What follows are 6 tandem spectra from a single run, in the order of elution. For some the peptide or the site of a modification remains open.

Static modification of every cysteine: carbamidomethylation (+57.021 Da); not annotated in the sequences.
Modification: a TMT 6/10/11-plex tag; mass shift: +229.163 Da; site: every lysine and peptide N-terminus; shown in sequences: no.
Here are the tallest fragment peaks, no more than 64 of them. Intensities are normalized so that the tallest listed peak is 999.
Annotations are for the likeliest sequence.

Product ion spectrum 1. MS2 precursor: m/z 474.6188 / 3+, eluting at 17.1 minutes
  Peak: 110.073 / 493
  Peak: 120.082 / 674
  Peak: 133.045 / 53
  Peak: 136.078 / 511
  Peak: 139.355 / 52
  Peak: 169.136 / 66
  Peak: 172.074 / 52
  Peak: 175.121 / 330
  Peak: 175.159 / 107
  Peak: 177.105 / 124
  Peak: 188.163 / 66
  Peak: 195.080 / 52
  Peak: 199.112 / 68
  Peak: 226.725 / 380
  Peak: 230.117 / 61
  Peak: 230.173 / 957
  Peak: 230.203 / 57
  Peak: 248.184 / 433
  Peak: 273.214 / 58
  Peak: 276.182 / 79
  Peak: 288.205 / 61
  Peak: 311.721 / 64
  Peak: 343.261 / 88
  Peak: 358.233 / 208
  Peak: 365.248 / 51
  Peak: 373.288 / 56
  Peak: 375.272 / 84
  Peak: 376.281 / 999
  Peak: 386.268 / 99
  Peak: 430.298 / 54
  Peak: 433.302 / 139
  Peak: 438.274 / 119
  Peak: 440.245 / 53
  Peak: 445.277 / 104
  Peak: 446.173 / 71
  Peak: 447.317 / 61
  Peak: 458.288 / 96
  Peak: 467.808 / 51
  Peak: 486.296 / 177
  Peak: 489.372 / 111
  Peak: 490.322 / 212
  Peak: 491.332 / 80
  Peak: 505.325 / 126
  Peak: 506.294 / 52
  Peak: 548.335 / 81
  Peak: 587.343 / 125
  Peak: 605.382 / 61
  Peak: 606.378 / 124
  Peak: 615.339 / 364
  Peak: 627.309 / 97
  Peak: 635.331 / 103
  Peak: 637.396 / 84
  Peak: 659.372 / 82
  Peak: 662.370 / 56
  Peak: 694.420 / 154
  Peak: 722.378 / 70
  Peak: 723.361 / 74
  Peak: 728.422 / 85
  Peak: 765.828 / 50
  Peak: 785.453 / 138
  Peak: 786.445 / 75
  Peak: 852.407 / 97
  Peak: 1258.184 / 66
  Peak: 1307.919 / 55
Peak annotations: y1 at 376.281, y2 at 490.322, y3 at 637.396, y4 at 694.420, b1 at 358.233, b2 at 486.296, b3 at 615.339, b4 at 728.422, b5 at 785.453, a3 at 587.343, Imm-F at 120.082, whole tag at 230.173, y2 isotope at 491.332, b5 isotope at 786.445
Proposed peptides:
* QQELGFNK, 95%

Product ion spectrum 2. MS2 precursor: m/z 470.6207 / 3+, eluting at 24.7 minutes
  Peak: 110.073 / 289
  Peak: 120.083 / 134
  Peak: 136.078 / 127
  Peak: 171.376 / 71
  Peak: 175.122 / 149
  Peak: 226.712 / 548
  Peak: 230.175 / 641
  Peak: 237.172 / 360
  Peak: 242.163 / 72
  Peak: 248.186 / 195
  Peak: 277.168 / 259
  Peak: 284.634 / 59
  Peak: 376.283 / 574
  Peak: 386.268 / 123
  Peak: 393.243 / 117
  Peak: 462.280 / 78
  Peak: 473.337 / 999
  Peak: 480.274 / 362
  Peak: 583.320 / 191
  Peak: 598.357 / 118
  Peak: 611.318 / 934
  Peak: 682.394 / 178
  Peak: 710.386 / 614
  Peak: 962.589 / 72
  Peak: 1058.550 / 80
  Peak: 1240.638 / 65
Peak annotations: y1 at 376.283, y2 at 473.337, y2^2 at 237.172, b1 at 393.243, b2 at 480.274, b3 at 611.318, b4 at 710.386, a3 at 583.320, a4 at 682.394, Imm-Y at 136.078, whole tag at 230.175
Proposed peptides:
* YSMVINPK, 95%

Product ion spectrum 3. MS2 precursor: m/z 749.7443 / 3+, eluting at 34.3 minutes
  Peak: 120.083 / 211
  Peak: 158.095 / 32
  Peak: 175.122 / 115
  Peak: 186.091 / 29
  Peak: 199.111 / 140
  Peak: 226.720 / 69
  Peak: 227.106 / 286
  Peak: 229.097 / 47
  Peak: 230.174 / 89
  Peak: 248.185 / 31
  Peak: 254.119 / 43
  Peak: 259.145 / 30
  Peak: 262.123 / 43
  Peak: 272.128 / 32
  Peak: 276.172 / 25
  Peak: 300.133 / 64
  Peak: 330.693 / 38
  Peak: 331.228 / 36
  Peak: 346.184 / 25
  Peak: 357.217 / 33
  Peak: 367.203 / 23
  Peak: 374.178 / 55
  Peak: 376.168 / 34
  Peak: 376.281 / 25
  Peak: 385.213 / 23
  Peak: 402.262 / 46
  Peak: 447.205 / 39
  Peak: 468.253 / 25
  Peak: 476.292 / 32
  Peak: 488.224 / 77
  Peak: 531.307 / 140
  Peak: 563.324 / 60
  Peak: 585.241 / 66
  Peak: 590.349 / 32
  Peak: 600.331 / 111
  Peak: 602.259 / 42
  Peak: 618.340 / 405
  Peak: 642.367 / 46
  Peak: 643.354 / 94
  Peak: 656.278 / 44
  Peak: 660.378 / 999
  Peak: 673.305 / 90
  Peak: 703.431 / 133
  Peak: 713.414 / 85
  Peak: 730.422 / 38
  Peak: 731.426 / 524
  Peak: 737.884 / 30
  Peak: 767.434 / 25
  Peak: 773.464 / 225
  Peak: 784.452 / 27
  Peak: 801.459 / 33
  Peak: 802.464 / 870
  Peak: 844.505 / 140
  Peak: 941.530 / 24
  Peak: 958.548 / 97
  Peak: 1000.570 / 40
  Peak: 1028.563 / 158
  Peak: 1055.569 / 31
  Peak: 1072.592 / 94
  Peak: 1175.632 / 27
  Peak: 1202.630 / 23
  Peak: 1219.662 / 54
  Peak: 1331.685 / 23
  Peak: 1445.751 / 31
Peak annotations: -
Proposed peptides: no peptide assigned

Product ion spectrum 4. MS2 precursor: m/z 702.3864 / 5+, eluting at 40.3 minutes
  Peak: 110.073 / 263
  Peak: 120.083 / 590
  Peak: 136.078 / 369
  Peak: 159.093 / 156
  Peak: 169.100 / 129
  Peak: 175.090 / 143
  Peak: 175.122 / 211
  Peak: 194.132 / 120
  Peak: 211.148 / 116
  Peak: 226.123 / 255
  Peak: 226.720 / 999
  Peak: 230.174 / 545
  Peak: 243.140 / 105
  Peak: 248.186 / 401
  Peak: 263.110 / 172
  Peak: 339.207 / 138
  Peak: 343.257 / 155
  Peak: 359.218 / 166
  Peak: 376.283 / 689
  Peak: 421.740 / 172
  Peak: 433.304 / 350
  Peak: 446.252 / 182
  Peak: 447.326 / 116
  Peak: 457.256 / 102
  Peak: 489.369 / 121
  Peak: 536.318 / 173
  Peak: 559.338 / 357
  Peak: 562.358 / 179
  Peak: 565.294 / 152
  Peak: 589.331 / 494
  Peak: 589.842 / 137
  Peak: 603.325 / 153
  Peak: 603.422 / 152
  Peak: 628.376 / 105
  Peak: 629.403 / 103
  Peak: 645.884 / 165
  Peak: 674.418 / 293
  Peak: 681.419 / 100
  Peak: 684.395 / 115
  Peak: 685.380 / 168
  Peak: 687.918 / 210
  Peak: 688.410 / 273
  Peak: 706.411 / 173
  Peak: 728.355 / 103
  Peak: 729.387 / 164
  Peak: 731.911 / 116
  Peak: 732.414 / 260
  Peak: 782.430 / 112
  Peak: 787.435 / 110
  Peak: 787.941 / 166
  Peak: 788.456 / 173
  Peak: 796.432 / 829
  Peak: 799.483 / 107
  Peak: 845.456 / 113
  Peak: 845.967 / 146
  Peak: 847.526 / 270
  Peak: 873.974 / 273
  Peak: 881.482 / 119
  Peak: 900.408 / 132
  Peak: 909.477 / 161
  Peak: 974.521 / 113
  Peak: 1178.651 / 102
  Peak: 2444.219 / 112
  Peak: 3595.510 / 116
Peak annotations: -
Proposed peptides: not identified

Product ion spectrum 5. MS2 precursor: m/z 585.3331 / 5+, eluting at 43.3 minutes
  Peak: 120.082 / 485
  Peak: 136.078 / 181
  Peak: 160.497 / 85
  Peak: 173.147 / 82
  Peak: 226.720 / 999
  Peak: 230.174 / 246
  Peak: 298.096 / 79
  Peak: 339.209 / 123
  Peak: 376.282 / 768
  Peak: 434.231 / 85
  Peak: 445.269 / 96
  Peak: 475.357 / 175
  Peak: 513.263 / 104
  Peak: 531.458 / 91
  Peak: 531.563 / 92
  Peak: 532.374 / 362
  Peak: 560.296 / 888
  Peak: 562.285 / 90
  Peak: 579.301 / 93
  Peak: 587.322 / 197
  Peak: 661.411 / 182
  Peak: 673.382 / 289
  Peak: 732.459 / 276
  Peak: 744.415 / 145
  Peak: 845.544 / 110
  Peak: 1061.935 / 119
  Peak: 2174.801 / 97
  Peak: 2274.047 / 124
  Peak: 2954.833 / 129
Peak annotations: y1 at 376.282, y2 at 475.357, y3 at 532.374, y4 at 661.411, y5 at 732.459, y6 at 845.544, b2 at 445.269, b3 at 560.296, b4 at 673.382, b5 at 744.415, Imm-F at 120.082, whole tag at 230.174
Proposed peptides:
* TNDLAGDGTTTSVVLAQGFIAEGVK, 90%

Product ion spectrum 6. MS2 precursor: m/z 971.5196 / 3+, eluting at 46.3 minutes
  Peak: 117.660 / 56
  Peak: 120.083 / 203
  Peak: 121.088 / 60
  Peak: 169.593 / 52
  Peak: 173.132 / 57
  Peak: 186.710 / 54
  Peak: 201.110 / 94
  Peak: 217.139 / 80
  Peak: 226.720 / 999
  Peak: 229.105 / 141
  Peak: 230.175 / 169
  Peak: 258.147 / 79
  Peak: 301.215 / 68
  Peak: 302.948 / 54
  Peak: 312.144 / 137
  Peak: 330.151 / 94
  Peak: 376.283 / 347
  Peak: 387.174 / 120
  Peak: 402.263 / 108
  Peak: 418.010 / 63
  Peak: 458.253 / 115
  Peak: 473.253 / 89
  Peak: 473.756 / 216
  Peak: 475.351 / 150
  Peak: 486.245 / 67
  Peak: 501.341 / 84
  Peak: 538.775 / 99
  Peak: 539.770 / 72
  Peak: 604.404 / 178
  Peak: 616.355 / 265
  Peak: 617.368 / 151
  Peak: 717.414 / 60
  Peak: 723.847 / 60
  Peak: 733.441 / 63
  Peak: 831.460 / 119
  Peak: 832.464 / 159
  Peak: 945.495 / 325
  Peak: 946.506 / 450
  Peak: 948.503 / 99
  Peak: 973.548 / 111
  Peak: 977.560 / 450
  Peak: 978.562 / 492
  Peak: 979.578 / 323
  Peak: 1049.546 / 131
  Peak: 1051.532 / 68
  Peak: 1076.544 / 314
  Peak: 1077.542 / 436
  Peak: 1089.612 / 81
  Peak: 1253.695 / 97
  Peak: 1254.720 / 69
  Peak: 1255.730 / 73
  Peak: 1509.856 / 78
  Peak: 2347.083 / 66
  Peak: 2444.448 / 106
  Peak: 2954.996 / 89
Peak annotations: -
Proposed peptides: no confident match

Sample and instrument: The sample derives from Arabidopsis thaliana. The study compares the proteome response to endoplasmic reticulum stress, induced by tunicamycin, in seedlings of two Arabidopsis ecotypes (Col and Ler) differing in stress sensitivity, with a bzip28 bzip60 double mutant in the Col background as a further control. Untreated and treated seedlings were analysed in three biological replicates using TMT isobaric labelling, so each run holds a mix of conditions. Conditions of this sample: material: whole seedlings. Proteolytic enzyme: trypsin. Acquisition: HCD on Q Exactive.